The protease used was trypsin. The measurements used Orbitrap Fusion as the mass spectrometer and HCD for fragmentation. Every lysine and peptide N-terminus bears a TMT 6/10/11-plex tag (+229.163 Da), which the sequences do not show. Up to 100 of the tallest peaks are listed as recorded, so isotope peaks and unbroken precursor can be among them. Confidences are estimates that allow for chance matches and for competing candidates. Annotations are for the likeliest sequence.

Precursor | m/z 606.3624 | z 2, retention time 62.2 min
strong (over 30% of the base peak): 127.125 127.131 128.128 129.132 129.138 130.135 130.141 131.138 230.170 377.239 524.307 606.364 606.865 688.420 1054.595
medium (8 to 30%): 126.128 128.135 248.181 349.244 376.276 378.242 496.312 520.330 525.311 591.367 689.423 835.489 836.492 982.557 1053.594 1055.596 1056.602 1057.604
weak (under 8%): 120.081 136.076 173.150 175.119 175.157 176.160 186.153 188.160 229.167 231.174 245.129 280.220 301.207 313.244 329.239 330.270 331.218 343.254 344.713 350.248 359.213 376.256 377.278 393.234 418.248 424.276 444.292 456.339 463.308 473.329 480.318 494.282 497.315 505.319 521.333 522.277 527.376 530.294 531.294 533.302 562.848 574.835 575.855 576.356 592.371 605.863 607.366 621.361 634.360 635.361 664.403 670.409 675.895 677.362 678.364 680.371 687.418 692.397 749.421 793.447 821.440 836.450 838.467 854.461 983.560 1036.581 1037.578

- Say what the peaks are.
  imm(F) (120.081) | reporter ion (126.128) | reporter ion (127.125) | reporter ion (127.131) | reporter ion (128.128) | reporter ion (128.135) | reporter ion (129.132) | reporter ion (129.138) | reporter ion (130.135) | reporter ion (130.141) | reporter ion (131.138) | cleaved tag (230.170) | cleaved tag iso1 (231.174) | int(FP) (245.129) | y5^2 (344.713) | a1 (349.244) | a1 iso1 (350.248) | y1 (376.276) | b1 (377.239) | y1 iso1 (377.278) | b1 iso1 (378.242) | y6^2 (418.248) | y2 (463.308) | a2 (496.312) | a2 iso1 (497.315) | y3 (520.330) | y3 iso1 (521.333) | b2 (524.307) | b2 iso1 (525.311) | y4 (591.367) | y4 iso1 (592.371) | precursor^2 (606.364) | precursor^2 iso1 (606.865) | precursor^2 iso2 (607.366) | b3 (621.361) | a4 (664.403) | y5-18 (670.409) | y5 (688.420) | y5 iso1 (689.423) | b4 (692.397) | b5 (749.421) | y6 (835.489) | b6 (836.450) | y6 iso1 (836.492)

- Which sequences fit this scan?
  FFPAGSK
Match confidence: secure

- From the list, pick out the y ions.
  y1, y2, y3, y4, y5 and y6.

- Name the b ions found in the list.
  b1, b2, b3, b4, b5 and b6.